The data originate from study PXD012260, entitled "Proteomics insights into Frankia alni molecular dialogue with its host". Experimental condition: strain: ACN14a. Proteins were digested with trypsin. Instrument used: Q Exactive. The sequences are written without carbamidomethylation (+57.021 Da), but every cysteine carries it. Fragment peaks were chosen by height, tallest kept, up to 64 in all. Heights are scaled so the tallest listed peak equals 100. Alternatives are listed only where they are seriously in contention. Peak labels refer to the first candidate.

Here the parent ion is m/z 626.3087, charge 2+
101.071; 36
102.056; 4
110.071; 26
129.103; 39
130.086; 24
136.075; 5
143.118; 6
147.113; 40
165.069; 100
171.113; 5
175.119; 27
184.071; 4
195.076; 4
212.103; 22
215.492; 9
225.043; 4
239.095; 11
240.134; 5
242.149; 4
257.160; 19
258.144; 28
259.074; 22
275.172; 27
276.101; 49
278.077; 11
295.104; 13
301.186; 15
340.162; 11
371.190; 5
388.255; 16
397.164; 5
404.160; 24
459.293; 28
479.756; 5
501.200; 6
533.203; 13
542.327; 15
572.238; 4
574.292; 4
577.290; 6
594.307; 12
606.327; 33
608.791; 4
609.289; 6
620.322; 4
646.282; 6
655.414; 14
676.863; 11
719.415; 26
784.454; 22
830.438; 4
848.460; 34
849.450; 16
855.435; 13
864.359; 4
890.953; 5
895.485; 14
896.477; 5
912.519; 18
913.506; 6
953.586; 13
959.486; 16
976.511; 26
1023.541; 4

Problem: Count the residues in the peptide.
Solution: 10 residues in total.

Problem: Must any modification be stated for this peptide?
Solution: Yes, modified as follows: oxidation on M1 and oxidation on M6.

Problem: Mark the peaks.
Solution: 276.101 = b2, 147.113 = y1, 129.103 = y1-18, 101.071 = imm(Q), 848.460 = y7, 606.327 = y5, 258.144 = y2-17, 459.293 = y4, 275.172 = y2, 976.511 = y8, 719.415 = y6, 130.086 = y1-17, 404.160 = b3, 784.454 = y7-64, 259.074 = b2-17, 212.103 = b2-64, 257.160 = y2-18, 912.519 = y8-64, 388.255 = y3, 959.486 = y8-17, 542.327 = y5-64, 655.414 = y6-64, 533.203 = b4, 594.307 = precursor-64^2, 340.162 = b3-64, 646.282 = b5, 479.756 = y8-18^2, 830.438 = y7-18, 102.056 = imm(E), 242.149 = internal LQ, 864.359 = b7

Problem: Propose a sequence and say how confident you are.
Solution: {"M[+15.9949]QQEIM[+15.9949]ALQK": "99%"}

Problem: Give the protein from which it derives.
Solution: Membrane protein insertase YidC (FRAAL6881, Q0RAN7), residues 82 to 91.